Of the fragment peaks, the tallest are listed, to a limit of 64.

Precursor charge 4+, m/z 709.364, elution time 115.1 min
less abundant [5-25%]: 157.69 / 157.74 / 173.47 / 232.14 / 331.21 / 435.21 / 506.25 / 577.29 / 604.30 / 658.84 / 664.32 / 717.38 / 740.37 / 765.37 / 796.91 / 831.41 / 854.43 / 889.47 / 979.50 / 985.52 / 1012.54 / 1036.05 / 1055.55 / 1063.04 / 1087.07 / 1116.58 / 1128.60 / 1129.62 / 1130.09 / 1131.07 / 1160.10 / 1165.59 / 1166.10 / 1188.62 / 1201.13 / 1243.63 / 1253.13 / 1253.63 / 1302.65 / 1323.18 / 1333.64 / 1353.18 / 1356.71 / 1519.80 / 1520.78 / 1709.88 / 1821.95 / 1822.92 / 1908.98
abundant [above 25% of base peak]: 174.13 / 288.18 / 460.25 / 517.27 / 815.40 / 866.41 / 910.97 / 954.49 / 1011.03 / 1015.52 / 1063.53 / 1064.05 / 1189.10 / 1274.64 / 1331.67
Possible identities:
#1 RNM(+15.99)AASTTITVHYLDLSLNPSGEVTK (confidence 0.99)
Mods: oxidation on M3; Intensity explained: 77%; Bonds covered: 22 of 25; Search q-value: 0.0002; Taxon: Mus musculus; Precursor neutral mass: 2833.427 Da
Assigned peaks: 174.13: c1, 288.18: c2, 1331.67: z25++, 815.40: z8, 1011.03: c18++, 460.25: z4, 910.97: c16++, 1274.64: z24++, 866.41: c8, 517.27: z5, 1015.52: z10, 954.49: c17++, 854.43: c15++, 1188.62: c22++, 1160.10: c21++, 232.14: z2, 435.21: c3, 1302.65: c24++, 985.52: z18++, 1128.60: z11, 765.37: c7, 577.29: c5, 506.25: c4, 1036.05: z19++, 331.21: z3, 1130.09: z21++, 740.37: c13++, 1353.18: c25++, 1253.63: c23++ isotope, 604.30: z6, 796.91: c14++, 1201.13: z23++, 1116.58: c20++, 658.84: c12++, 1356.71: z13, 979.50: c9, 1520.78: z14+H, 717.38: y7, 1165.59: z22++, 1243.63: z12, 664.32: c6, 1253.13: c23++

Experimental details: Species: Mus musculus. Synaptosomes/microsomes isolated by sucrose-gradient centrifugation, cross-linked with 1 mM DSSO, reduced, alkylated, Lys-C/trypsin digested, SCX fractionated; C18 reversed-phase LC on Orbitrap with CID-MS2-MS3-ETD-MS2 acquisition. The sample: run type: fraction series; strain: C57BL/6; material: hippocampus; extract: synaptosome fraction; treatment: DSSO cross-linking; fraction: SCX fraction 18. The proteins had been digested by trypsin. Instrument: LTQ Orbitrap Elite (fragmentation by ETD).